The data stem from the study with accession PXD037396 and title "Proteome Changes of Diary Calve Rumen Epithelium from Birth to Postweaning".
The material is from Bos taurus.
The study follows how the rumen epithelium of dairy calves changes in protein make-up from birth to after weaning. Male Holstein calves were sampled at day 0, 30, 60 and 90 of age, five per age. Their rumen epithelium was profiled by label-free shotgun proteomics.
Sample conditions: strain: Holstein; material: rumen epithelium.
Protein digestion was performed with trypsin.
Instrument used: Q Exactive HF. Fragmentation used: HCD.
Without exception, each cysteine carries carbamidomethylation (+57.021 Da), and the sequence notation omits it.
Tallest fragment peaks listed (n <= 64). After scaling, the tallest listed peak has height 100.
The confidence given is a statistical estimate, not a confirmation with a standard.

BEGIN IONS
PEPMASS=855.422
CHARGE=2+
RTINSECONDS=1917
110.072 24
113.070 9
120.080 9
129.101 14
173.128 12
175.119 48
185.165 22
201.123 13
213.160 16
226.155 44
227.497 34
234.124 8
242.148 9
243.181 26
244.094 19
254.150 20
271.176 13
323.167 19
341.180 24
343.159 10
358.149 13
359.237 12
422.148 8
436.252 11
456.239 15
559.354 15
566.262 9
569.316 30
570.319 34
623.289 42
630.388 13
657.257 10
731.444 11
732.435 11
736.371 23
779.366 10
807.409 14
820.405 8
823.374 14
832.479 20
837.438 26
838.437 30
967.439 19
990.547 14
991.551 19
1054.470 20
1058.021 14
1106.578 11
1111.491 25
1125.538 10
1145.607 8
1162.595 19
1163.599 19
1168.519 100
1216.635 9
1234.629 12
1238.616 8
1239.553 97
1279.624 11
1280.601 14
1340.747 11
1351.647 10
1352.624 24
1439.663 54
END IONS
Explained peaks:
175.119 y1
566.262 y6
623.289 y7
736.371 y8
807.409 y9
967.439 y10
1054.470 y11
1111.491 y12
1168.519 y13
1239.553 y14
1352.624 y15
1439.663 y16
271.176 b2
254.150 b2-NH3
341.180 b3-NH3
243.181 a2
173.128 internal-IS-CO
201.123 internal-IS
242.148 internal-IAG
Rank 1: R(cit)ISIAGGSCAIGGGYGGR
Confidence: highly likely, 85%
Other possibilities: n/a
Molecular formula: C70H116N24O24S
Calculated monoisotopic mass: 1708.8315 Da
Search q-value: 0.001
Neutral mass: 1708.829 Da
Residues whose order the peaks leave open: R1-I2, G13-G17